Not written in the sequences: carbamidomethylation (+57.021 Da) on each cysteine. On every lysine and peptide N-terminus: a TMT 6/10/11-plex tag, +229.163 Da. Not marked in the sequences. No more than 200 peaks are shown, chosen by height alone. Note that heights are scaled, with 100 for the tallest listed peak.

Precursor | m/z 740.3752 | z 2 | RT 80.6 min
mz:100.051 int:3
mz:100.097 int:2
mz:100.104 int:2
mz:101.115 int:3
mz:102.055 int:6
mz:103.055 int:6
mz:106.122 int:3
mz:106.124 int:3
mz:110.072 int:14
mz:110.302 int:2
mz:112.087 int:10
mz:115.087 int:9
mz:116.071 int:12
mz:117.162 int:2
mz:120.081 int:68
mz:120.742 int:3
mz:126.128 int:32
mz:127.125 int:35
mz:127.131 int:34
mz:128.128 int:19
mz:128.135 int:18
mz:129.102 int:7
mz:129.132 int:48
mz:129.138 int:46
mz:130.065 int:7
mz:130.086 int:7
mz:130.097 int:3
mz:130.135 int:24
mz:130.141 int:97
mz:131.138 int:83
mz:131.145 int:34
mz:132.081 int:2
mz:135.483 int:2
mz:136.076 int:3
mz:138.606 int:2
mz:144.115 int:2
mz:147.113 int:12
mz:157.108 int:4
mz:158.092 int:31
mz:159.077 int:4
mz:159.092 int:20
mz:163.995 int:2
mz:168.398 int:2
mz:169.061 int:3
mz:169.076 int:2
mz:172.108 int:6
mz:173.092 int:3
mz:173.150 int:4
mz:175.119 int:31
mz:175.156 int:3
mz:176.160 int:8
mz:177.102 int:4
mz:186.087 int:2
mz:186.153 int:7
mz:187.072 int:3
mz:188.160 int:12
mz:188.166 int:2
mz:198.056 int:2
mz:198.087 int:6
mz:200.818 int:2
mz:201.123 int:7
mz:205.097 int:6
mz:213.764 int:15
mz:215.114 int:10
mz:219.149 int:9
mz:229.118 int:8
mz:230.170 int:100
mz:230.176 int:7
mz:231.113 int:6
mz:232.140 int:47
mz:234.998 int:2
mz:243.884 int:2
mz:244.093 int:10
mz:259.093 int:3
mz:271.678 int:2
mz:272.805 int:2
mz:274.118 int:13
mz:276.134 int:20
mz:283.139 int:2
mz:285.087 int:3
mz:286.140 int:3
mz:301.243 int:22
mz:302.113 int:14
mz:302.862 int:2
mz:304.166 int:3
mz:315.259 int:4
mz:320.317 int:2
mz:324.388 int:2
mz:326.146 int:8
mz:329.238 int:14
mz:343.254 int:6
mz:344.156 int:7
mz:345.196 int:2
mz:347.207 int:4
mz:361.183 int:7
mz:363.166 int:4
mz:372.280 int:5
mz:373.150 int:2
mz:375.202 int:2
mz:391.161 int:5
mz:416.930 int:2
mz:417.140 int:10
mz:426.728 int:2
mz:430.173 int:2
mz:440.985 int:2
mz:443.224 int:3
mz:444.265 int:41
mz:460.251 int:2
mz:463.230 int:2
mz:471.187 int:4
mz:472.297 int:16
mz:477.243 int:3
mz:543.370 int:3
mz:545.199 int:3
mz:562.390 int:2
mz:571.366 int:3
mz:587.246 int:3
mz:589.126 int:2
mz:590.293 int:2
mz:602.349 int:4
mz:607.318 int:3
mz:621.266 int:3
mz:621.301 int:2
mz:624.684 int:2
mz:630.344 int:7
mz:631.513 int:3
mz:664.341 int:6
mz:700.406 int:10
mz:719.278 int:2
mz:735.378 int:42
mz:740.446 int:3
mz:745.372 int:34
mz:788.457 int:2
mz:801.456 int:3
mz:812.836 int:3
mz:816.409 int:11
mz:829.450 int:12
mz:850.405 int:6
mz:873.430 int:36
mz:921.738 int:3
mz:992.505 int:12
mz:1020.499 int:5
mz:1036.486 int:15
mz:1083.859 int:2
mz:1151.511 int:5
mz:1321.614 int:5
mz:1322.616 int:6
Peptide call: VDWDAGFVEGR - 99%
PTMs: only the fixed ones | Calculated mass: 1478.7357 Da | Precursor mass error: +0.1 ppm | Cleavages seen: 10 of 10 | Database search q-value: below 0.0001 | From protein: Nuclear cap-binding protein subunit 2 (Cbp20, Q9V3L6) | Protein positions: 103-113 | Protein's organism: Drosophila melanogaster | Precursor neutral mass: 1478.736 Da | Order not fixed by the main ion series: none
Fragment matches:
  175.12 y1
  232.14 y2
  361.18 y3
  460.25 y4
  607.32 y5
  304.17 y5++
  664.34 y6
  735.38 y7
  850.41 y8
  1036.49 y9
  1151.51 y10
  329.24 b1
  444.27 b2
  630.34 b3
  745.37 b4
  816.41 b5
  873.43 b6
  1020.50 b7
  157.11 y1-H2O
  158.09 y1-NH3
  215.11 y2-NH3
  344.16 y3-NH3
  443.22 y4-NH3
  590.29 y5-NH3
  301.24 a1
  602.35 a3
  992.51 a7
  159.08 internal-DA-CO
  177.10 internal-GF-CO
  187.07 internal-DA
  201.12 internal-VE-CO
  205.10 internal-GF
  229.12 internal-VE
  244.09 internal-DAG
  274.12 internal-DW-CO
  276.13 internal-AGF
  286.14 internal-VEG
  302.11 internal-DW
  373.15 internal-WDA
  375.20 internal-AGFV
  391.16 internal-DAGF
  417.14 internal-DWD
  430.17 internal-WDAG
  102.06 E immonium
  112.09 R-NH3 immonium
  120.08 F immonium
  159.09 W immonium
  230.17 cleaved tag
  126.13 tag reporter
  127.13 tag reporter
  127.13 tag reporter
  128.13 tag reporter
  128.14 tag reporter
  129.13 tag reporter
  129.14 tag reporter
  130.14 tag reporter
  130.14 tag reporter
  131.14 tag reporter
  131.15 tag reporter

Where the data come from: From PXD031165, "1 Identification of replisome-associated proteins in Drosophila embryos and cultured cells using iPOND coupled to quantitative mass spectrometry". The analysed material came from Drosophila melanogaster. Sample details: material: whole embryos; time: 3-5 h after egg laying (post-MZT); extract: iPOND streptavidin pull-down of EdU-labelled nascent chromatin; multiplexed conditions: EdU pulse and thymidine chase replicates. The protein sample was treated with trypsin for digestion. Ion dissociation was performed by HCD.